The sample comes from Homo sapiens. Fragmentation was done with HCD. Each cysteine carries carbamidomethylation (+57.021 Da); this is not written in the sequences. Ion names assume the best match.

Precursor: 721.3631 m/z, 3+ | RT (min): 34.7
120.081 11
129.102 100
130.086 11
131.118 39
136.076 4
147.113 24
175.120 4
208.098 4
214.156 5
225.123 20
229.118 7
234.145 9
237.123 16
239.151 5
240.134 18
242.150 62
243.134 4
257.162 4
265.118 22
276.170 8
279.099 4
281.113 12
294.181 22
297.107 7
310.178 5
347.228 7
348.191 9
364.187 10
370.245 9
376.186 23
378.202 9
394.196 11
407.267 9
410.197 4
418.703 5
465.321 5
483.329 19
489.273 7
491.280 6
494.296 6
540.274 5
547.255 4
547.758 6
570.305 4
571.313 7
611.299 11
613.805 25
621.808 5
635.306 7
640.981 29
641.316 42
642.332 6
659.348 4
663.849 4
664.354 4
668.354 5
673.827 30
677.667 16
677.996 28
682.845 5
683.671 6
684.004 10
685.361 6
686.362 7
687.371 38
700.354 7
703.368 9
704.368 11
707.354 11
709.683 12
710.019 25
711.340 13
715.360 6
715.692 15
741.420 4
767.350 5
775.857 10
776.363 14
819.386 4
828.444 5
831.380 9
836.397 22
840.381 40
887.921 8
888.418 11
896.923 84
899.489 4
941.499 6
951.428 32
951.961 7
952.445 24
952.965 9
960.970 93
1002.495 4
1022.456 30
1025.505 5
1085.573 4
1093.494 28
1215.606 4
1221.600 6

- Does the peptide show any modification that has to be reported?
  No, none to report.

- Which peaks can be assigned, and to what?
  129.102,y(1)-H2O
130.086,y(1)-NH3
147.113,y(1)
214.156,a(2)
225.123,b(2)-NH3
242.150,b(2)
243.134,internal LE
257.162,internal QK
370.245,b(3)
418.703,y(7)++
465.321,b(4)-H2O
483.329,b(4)
491.280,y(4)
547.255,y(10)++
547.758,y(10)++ isotope
611.299,y(11)++
640.981,y(17)+++
641.316,y(17)+++ isotope
663.849,b(12)++
664.354,b(12)++ isotope
683.671,y(18)+++
684.004,y(18)+++ isotope
707.354,y(6)
711.340,y(13)++
715.360,precursor-H2O+++
715.692,precursor-NH3+++
741.420,b(6)
767.350,y(14)-NH3++
775.857,y(14)++
776.363,y(14)++ isotope
831.380,y(15)-H2O++
836.397,y(7)
840.381,y(15)++
887.921,y(16)-H2O++
888.418,y(16)-NH3++
896.923,y(16)++
941.499,b(8)
951.428,y(8)
951.961,y(17)-H2O++
952.445,y(17)-NH3++
960.970,y(17)++
1022.456,y(9)
1093.494,y(10)
1221.600,y(11)

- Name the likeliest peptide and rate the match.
  LQKLEEAEKAADESERGMK
How sure: very high, 99%